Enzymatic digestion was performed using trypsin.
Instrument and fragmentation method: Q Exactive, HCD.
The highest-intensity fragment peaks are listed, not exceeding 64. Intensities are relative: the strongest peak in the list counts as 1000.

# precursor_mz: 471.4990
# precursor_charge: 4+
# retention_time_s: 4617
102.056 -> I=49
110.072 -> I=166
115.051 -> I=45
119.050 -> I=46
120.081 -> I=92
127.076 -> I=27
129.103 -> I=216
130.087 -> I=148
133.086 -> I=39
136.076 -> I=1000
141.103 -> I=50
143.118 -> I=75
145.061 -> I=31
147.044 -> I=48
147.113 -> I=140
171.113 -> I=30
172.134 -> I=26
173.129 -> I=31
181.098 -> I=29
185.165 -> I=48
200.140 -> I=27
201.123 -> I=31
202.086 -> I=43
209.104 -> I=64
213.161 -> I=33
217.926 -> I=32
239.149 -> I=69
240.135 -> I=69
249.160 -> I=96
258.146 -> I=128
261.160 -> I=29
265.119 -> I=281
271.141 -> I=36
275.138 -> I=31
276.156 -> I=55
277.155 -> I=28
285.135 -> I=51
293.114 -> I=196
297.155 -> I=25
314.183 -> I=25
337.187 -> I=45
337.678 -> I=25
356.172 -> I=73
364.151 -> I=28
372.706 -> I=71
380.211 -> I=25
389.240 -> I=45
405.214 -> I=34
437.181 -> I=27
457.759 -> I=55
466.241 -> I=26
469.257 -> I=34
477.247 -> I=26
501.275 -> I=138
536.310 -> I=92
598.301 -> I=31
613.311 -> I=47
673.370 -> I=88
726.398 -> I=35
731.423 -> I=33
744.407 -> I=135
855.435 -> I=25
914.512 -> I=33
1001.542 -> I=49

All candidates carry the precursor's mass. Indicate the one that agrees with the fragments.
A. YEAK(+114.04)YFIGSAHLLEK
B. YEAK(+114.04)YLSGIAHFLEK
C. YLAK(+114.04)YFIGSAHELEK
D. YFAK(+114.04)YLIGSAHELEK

B. Matched b and y ions per candidate: 5 for A, 14 for B, 4 for C and 4 for D.

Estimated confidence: very strong, 99%
Matched peaks: y1 147.11, y2 276.16, y3 389.24, y4 536.31, y5 673.37, y5^2+ 337.19, y6 744.41, y6^2+ 372.71, y8 914.51, y8^2+ 457.76, y9 1001.54, y9^2+ 501.28, b2 293.11, b3 364.15, y1-H2O 129.10, y1-NH3 130.09, y2-H2O 258.15, y6-H2O 726.40, a2 265.12, int GI-CO 143.12, int SG 145.06, int GI 171.11, int LS-CO 173.13, int LS 201.12, int AH 209.10, int YL-CO 249.16, int FL 261.16, int YL 277.16, int HF 285.14, int AK(+114.04) 314.18, int AHF 356.17, int IAHF 469.26, int AK(+114.04)Y 477.25, immonium E 102.06, immonium H 110.07, immonium F 120.08, immonium Y 136.08